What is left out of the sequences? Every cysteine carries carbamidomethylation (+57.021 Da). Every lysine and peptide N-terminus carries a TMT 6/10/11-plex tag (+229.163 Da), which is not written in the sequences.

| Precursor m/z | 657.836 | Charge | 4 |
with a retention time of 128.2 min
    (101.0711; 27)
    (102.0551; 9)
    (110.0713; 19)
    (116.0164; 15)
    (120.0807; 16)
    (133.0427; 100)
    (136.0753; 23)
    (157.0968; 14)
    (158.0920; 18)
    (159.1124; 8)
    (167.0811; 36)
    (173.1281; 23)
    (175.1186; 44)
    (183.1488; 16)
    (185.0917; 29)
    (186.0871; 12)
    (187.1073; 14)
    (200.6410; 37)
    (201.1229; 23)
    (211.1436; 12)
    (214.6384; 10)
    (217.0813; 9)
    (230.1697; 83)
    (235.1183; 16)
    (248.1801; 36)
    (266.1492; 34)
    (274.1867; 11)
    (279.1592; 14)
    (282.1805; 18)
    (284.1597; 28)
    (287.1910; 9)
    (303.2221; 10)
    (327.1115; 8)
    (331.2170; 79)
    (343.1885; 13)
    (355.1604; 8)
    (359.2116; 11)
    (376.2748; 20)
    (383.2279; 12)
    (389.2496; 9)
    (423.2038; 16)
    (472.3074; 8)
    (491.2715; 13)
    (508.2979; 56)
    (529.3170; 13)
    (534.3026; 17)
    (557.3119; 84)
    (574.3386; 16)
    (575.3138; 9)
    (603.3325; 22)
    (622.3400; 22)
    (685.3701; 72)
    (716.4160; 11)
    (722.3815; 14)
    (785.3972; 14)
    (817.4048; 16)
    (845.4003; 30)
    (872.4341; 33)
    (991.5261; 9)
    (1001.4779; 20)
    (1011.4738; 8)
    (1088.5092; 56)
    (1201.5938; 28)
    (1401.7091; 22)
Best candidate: TPEQCPSVVSLLSESYNPHVR, 99%
Mods: only the fixed ones; Monoisotopic mass: 2627.3216 Da; Intensity explained: 75%; Source protein: 26S proteasome non-ATPase regulatory subunit 1 (Psmd1, Q3TXS7); Position in protein: 629-649; Organism: Mus musculus; Order taken from the database: P2-E3, P6-V9, S10-L11, P18-H19
Peak assignments: 101.0711 [immonium Q], 102.0551 [immonium E], 110.0713 [immonium H], 133.0427 [immonium C(cam)], 136.0753 [immonium Y], 157.0968 [PS-CO internal], 158.0920 [y1-NH3], 159.1124 [SV-CO internal], 167.0811 [PS-H2O internal], 173.1281 [SL-CO internal], 175.1186 [y1], 185.0917 [PS internal], 187.1073 [SV internal], 201.1229 [SL internal], 217.0813 [SE internal], 230.1697 [cleaved tag], 235.1183 [PH internal], 266.1492 [PSV-H2O internal], 274.1867 [y2], 284.1597 [PSV internal], 303.2221 [a1], 331.2170 [b1], 355.1604 [PEQ internal], 383.2279 [PSVV internal], 491.2715 [y4-NH3], 508.2979 [y4], 529.3170 [a3], 557.3119 [b3], 622.3400 [y5], 685.3701 [b4], 785.3972 [y6], 817.4048 [a5], 845.4003 [b5], 872.4341 [y7], 1001.4779 [y8], 1011.4738 [b7-H2O], 1088.5092 [y9], 1201.5938 [y10], 1401.7091 [y12]

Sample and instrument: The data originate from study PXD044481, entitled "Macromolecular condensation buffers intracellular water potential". Material from Mus musculus was analysed. Recorded for this sample: material: primary lung fibroblasts; tmt channels: control, hypoosmotic, hyperosmotic, low temperature, high temperature (duplicates) mixed in one run. Enzymatic digestion was performed using trypsin. Instrument used: Q Exactive. Fragmentation used: HCD.